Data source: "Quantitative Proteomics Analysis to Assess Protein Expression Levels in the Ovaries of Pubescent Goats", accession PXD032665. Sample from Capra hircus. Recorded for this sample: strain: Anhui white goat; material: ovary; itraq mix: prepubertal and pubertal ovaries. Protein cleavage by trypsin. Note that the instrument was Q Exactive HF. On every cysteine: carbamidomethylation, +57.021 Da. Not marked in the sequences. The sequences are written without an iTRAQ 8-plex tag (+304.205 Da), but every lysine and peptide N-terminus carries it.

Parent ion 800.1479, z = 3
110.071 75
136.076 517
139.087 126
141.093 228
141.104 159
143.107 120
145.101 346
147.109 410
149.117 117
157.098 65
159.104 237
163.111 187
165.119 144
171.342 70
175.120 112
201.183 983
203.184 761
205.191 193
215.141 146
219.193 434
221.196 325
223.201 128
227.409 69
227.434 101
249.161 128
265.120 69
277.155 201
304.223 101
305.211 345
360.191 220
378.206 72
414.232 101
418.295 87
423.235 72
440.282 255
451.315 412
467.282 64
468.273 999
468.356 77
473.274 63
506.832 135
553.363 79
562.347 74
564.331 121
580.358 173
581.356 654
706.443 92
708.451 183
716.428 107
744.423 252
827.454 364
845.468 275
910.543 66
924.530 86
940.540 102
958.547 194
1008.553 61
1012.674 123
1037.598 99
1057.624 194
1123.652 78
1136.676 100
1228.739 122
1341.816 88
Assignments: y1+ +K at 451.315 | y2+ +E at 580.358 | y3++ +K at 506.832 | y5+ +TD at 1228.739 | y6+ +I at 1341.816 | b1+ +Y at 468.273 | b2+ +L at 581.356 | b3+ +Y at 744.423 | b4+ +T at 845.468 | b5+ +L at 958.547 | b6+ +V at 1057.624 | y2-H2O+ at 562.347 | b4-H2O+ at 827.454 | b5-H2O+ at 940.540 | a1+ at 440.282 | a2+ at 553.363 | a3+ at 716.428 | immonium Y at 136.076 | whole tag at 305.211
Top hit: YLYTLVITDKEK
Estimated probability: 99%
Chemical formula: C91[13C]21H184N23[15N]3O30 | Theoretical neutral mass: 2397.4287 Da | Error: -2.9 ppm | Intensity explained: 41% | Bonds covered: 10 of 11 | Protein match: Large ribosomal subunit protein eL38 (RPL38, A0A8C2SBG0) | Location: 41-52 | Protein's organism: Capra hircus | Stretches of unproven order: T8-D9